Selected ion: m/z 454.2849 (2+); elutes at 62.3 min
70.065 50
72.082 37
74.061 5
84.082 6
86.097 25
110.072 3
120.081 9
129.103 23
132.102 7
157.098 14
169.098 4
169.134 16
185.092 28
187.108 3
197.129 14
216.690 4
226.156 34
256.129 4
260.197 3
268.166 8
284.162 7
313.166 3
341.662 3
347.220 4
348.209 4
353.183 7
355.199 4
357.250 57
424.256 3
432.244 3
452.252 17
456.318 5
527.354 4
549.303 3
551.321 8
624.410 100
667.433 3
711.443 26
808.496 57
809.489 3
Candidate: VPSPAVPKL
Est. probability: 0.99
PTMs: none
Molecular formula: C43H74N10O11
Calculated mass: 906.5539 Da
Intensity explained: 89%
Bonds covered: 8 of 8
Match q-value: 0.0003
Measured neutral mass: 906.555 Da
Order taken from the database: none
Annotated peaks:
m/z 624.41: y6
m/z 808.50: y8
m/z 357.25: y3
m/z 70.07: immonium P
m/z 72.08: immonium V
m/z 226.16: internal PK
m/z 185.09: internal PS
m/z 711.44: y7
m/z 86.10: immonium L/I
m/z 452.25: b5
m/z 169.13: a2
m/z 157.10: internal PS-CO
m/z 197.13: b2
m/z 551.32: b6
m/z 268.17: internal PAV
m/z 132.10: y1
m/z 284.16: b3
m/z 353.18: internal PSPA
m/z 84.08: immonium K-NH3
m/z 456.32: y4
m/z 355.20: internal SPAV
m/z 347.22: y7-H2O++
m/z 256.13: internal SPA
m/z 169.10: internal PA
m/z 527.35: y5
m/z 260.20: y2
m/z 424.26: a5
m/z 549.30: internal PSPAVP

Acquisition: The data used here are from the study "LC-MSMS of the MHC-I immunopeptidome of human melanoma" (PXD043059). Sampled organism(s): Homo sapiens. Recorded for this sample: extract: MHC class I immunoprecipitated peptides. Note that the peptides were measured with no protease digestion. MS used: orbitrap.